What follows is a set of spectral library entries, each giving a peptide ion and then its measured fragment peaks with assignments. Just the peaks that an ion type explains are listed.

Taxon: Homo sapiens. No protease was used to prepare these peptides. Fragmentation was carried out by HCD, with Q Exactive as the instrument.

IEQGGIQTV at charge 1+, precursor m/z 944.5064
72.08=23 "imm. V"
86.10=62 "imm. L/I"
101.07=26 "imm. Q"
228.14=31 "internal-GGI"
243.13=16 "b2"
299.17=12 "internal-GIQ"
315.13=12 "internal-EQG"
329.18=40 "y3-18"
347.20=25 "y3"
356.19=57 "internal-QGGI"
371.19=31 "b3"
457.24=45 "a5"
467.23=49 "b5-18"
468.21=28 "b5-17"
485.23=100 "b5"
556.31=27 "y6-18"
570.33=63 "a6"
580.31=22 "b6-18"
581.30=27 "b6-17"
598.32=97 "b6"
684.37=13 "y7-18"
702.38=32 "y7"
726.38=35 "b7"
809.42=11 "b8-18"
827.43=26 "b8"
926.48=25 "precursor-18"
927.49=30 "precursor-17"
Confidence: near certain